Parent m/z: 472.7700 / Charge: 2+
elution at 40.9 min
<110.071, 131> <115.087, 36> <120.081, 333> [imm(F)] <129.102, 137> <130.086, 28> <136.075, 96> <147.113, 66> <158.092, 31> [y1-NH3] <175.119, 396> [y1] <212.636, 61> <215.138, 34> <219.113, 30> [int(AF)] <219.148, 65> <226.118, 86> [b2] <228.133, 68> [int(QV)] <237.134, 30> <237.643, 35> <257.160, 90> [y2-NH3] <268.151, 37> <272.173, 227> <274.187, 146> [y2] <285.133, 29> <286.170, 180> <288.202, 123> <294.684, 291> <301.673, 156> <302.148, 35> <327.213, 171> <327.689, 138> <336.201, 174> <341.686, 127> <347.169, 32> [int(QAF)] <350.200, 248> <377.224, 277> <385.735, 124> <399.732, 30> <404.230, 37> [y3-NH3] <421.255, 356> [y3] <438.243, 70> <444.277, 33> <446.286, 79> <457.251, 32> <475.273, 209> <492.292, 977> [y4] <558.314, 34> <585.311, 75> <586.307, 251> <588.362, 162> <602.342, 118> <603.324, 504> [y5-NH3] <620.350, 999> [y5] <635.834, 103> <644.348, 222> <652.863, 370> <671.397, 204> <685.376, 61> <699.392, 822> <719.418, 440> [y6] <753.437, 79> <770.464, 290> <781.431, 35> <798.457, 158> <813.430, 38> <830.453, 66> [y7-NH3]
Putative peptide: PQVQAFVR, almost certain
Modified residues: none
Chemical formula: C43H69N13O11
Mass error: +1.6 ppm
Bond coverage: 6 of 7
From protein: Selenoprotein F (SELENOF, O60613)
Organism: Homo sapiens
Stretches of unproven order: P1-Q2

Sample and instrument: The biological material was derived from Homo sapiens. Precursor fragmentation: HCD.